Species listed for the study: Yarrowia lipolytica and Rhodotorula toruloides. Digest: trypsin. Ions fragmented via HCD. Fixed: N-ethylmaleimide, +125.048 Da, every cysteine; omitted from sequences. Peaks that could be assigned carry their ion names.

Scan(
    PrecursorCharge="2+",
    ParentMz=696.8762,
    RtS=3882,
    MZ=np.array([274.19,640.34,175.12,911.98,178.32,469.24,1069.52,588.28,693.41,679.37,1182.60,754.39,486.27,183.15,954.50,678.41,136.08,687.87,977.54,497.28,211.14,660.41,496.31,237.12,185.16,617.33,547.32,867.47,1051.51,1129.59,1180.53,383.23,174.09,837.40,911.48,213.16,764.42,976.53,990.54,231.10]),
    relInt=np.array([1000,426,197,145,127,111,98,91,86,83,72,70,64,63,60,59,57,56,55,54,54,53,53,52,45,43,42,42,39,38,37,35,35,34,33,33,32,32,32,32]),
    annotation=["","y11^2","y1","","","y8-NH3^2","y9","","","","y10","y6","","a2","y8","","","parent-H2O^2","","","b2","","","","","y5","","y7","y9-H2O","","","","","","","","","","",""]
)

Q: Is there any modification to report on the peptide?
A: No modifications to list.

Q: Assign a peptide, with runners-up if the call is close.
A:
- LPIDSLHVDLDR [firm]

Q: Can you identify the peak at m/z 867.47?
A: At m/z 867.47 the ion is y7, which denotes the last 7 residues (LHVDLDR), charge 1+.